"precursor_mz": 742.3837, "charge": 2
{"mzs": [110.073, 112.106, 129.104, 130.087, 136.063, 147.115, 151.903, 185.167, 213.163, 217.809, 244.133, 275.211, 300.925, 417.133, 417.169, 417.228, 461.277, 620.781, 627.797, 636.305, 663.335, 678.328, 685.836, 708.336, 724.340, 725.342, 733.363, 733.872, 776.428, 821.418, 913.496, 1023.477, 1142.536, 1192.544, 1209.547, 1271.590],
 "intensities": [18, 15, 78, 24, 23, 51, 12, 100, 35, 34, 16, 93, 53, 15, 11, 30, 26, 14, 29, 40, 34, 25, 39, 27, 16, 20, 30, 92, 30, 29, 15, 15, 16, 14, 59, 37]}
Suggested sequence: IVEDNHLSDADKK (very high, 99%)
PTMs: none | Chemical formula: C62H102N18O24 | Bond coverage: 9 of 12 | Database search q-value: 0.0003 | Observed mass: 1482.753 Da | Order not fixed by the main ion series: D4-N5, S8-D9, A10-D11
Marked peaks: 147.115 = y1 | 275.211 = y2 | 461.277 = y4 | 663.335 = y6 | 776.428 = y7 | 913.496 = y8 | 1142.536 = y10 | 1271.590 = y11 | 636.305 = y11^2+ | 685.836 = y12^2+ | 213.163 = b2 | 708.336 = b6 | 821.418 = b7 | 1023.477 = b9 | 1209.547 = b11 | 129.104 = y1-18 | 130.087 = y1-17 | 627.797 = y11-17^2+ | 1192.544 = b11-17 | 185.167 = a2 | 733.363 = prec-18^2+ | 733.872 = prec-17^2+ | 244.133 = int. DK | 110.073 = imm(H)

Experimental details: Sample details: material: bacterial cells; medium: meat simulation medium; time: exponential growth phase. Cleaved with trypsin. Mass spectrometer: Q Exactive HF-X. Fragmentation method: HCD.